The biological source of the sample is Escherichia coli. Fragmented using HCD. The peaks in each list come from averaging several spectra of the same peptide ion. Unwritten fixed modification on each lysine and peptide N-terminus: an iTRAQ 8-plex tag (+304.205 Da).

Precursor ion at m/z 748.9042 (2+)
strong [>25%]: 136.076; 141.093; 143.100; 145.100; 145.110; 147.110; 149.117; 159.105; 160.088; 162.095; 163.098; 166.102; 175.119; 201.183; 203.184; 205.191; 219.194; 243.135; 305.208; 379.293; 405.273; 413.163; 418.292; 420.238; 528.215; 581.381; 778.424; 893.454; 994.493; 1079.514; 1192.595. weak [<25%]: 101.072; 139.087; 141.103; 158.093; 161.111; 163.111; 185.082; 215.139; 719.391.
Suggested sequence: IADDYQQALR
P(correct): 90%
PTMs: only the fixed ones; Share of listed intensity explained: 26%; Cleavages seen: 4 of 9; Protein's organism: Escherichia coli
Annotation:
* 101.072 = imm. Q
* 136.076 = imm. Y
* 158.093 = y1-NH3
* 175.119 = y1
* 305.208 = intact tag
* 719.391 = b4
* 778.424 = y6
* 893.454 = y7
* 1079.514 = y9